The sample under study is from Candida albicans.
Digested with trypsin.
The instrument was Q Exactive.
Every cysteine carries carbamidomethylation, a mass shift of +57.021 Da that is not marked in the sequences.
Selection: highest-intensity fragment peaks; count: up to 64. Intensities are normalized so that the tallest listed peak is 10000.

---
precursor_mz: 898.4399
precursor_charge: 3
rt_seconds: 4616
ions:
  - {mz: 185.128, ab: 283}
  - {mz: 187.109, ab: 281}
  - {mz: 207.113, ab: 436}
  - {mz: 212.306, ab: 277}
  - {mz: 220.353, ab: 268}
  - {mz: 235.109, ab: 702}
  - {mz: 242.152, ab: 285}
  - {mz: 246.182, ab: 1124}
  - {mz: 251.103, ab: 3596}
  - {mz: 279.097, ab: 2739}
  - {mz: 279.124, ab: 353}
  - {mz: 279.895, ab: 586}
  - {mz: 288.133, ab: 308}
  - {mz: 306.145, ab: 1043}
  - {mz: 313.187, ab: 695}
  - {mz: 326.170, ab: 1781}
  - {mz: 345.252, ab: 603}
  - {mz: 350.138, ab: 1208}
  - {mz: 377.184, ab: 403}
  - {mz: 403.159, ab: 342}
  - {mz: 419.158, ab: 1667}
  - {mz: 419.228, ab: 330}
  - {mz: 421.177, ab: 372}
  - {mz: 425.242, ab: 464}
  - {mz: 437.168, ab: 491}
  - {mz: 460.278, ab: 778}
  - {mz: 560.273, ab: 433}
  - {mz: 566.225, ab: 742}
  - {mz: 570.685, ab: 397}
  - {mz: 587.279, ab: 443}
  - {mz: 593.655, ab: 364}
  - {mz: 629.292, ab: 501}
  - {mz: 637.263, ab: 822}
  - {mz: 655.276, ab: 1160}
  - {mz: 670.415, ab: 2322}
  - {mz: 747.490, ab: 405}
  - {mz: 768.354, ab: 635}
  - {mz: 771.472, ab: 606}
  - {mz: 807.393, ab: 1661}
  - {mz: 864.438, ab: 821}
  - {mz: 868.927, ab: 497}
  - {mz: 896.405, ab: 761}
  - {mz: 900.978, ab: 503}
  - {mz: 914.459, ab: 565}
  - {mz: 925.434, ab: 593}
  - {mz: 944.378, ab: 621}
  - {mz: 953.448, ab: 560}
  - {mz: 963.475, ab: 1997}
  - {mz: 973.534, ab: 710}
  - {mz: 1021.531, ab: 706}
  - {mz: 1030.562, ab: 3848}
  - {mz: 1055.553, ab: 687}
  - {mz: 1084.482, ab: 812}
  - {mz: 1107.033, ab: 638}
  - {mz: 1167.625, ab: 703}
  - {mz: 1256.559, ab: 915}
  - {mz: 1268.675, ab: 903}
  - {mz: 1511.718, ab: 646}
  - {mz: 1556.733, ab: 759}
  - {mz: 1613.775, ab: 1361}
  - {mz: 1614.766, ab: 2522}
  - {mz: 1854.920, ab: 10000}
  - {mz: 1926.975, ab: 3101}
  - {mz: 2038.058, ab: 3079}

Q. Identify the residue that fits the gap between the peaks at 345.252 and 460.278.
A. The gap amounts to 115.026; the matching residue is aspartate (D) at residue mass 115.027.

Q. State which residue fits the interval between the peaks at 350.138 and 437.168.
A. They sit 87.030 apart, and that matches serine (S) (residue mass 87.032).

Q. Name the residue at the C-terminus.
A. The residue is lysine (K).

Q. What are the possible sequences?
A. DYASFALAGAIGCGATHGAMTPIDVVK
Match confidence: almost certain, 99%

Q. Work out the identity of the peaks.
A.
AL internal: 185.128
YA-CO internal: 207.113
YA internal: 235.109
LAG internal: 242.152
y2: 246.182
a2: 251.103
b2: 279.097
ASF-H2O internal: 288.133
ASF internal: 306.145
ALAG internal: 313.187
PID internal: 326.170
y3: 345.252
b3: 350.138
ASFA internal: 377.184
b4-H2O: 419.158
SFAL internal: 419.228
PIDV internal: 425.242
b4: 437.168
y4: 460.278
b5-H2O: 566.225
b6-H2O: 637.263
b6: 655.276
y6: 670.415
b7: 768.354
y7: 771.472
y16++: 807.393
b9: 896.405
y20++: 963.475
y9: 973.534
y10: 1030.562
y22++: 1055.553
y11: 1167.625
y12: 1268.675
y15: 1556.733
y16: 1613.775
y16 isotope: 1614.766
y19: 1854.920

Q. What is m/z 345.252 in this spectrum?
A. m/z 345.252 represents y3, namely the last 3 residues (VVK), charge 1+.

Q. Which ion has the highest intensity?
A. The annotation at m/z 1854.920 is y19, which stands for the last 19 residues (GAIGCGATHGAMTPIDVVK), charge 1+.

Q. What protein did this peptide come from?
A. Mitochondrial thiamine pyrophosphate carrier 1 (MIR1, Q5AP79), residues 16 to 42.